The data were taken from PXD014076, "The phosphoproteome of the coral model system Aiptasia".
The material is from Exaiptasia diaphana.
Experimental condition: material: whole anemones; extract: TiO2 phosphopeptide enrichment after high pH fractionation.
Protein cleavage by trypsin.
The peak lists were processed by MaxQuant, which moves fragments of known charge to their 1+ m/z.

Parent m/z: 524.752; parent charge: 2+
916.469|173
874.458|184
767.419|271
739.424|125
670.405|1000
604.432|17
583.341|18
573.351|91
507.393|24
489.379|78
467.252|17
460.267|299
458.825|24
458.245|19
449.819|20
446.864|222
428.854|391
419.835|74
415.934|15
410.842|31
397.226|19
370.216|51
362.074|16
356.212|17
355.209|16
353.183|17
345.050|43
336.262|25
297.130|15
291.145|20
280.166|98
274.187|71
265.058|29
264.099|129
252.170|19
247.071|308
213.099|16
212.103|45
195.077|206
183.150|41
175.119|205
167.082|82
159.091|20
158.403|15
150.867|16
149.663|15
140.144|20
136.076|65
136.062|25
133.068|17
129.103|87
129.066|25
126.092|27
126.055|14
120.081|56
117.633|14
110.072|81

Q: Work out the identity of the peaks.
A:
175.119: y1
274.187: y2
460.267: y3
573.351: y4
670.405: y5
212.103: b2
739.424: y6-98
370.216: y6-98^2+
195.077: b2-17
362.074: b3-17
265.058: PS[Phospho] internal
397.226: PIW internal
159.091: imm W

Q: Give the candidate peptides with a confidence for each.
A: NPS[Phospho]PIWVR
Confidence: very strong, 99%